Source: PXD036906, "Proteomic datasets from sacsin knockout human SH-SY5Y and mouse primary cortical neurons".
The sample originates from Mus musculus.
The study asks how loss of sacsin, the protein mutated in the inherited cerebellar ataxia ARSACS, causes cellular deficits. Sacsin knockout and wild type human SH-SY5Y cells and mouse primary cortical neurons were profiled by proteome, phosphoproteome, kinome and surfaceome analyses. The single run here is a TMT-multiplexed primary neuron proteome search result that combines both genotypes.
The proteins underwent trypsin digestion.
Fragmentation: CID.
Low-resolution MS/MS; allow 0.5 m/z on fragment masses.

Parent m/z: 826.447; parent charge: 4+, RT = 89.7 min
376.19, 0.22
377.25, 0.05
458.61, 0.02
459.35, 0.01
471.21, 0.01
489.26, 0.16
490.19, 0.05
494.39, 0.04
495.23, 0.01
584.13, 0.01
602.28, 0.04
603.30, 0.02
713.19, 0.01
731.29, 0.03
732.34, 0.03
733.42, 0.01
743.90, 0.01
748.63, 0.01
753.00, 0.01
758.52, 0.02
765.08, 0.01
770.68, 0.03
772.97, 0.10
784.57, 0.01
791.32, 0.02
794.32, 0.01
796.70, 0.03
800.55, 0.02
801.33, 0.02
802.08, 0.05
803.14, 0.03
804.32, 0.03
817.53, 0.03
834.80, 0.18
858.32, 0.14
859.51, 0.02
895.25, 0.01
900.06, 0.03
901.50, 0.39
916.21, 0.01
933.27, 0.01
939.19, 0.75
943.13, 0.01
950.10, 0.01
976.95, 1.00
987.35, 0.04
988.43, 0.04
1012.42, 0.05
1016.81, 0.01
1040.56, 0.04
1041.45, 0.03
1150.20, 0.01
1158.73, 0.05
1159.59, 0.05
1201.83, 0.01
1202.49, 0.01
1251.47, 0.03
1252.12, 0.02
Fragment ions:
- 376.19: y1+
- 377.25: y1+ isotope
- 489.26: y2+
- 490.19: y2+ isotope
- 602.28: y3+
- 603.30: y3+ isotope
- 731.29: y4+
- 772.97: y21+++
- 858.32: y14-NH3++ or y14-H2O++
- 900.06: b16++
- 901.50: y6+
- 987.35: b7+
- 1040.56: b19++
- 1158.73: y21++
Peptide: [TMT6plex]-SEFPILAPGGGEGEEVSHGPPQVAELLK[TMT6plex], 90%
Mods: a TMT 6/10/11-plex tag on the N-terminus and a TMT 6/10/11-plex tag on K28
Elemental formula: C143[13C]8H238N34[15N]2O46
Explained intensity: 33%
Bond coverage: 8 of 27
Source protein: A-kinase anchor protein 1, mitochondrial (Akap1, O08715)
Location: 220-247
Order not fixed by the main ion series: S1-A7, P8-V16, S17-G19, P20-Q22, V23-A24